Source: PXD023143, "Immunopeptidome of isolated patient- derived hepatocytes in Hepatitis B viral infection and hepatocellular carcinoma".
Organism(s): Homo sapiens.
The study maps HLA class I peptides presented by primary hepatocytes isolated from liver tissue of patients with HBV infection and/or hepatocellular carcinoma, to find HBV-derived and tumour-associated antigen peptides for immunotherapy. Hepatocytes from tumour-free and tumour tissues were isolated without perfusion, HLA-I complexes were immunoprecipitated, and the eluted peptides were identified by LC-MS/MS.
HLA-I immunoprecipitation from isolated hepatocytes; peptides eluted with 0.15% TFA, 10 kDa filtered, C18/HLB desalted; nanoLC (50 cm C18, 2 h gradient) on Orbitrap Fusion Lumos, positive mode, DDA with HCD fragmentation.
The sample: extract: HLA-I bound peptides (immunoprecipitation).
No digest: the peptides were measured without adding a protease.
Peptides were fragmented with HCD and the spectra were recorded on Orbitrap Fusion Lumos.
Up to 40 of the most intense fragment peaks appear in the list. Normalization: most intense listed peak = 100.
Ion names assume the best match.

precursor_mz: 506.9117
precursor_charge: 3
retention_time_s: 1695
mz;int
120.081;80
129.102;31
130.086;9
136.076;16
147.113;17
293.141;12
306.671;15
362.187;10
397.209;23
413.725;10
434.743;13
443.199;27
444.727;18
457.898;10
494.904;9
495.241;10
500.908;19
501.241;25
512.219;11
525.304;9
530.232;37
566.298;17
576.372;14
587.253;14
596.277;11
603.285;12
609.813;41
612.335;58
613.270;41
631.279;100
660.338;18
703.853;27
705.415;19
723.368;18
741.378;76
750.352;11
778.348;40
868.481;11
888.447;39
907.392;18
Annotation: 147.113 -> y1 +K; 397.209 -> y3 +SY; 525.304 -> y4 +K; 612.335 -> y5 +S; 306.671 -> y5++; 741.378 -> y6 +E; 888.447 -> y7 +F; 444.727 -> y7++; 596.277 -> y10++ +DST; 443.199 -> b4; 530.232 -> b5 +S; 631.279 -> b6 +T; 778.348 -> b7 +F; 907.392 -> b8 +E; 129.102 -> y1-H2O; 130.086 -> y1-NH3; 723.368 -> y6-H2O; 362.187 -> y6-H2O++; 512.219 -> b5-H2O; 613.270 -> b6-H2O; 603.285 -> a6; 750.352 -> a7; 500.908 -> parent-H2O+++; 501.241 -> parent-NH3+++; 120.081 -> immonium F; 136.076 -> immonium Y
Call: NRGDSTFESKSYK [99%]
Chemical formula: C64H99N19O24 | Calculated mass: 1517.7110 Da | Mass error: +1.5 ppm | Share of listed intensity explained: 78% | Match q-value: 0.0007 | Protein: Fibrinogen alpha chain (FGA, P02671) | Protein positions: 590-602 | Taxon: Homo sapiens | Precursor neutral mass: 1517.713 Da | Residues the ladder does not order: N1-G3, S11-Y12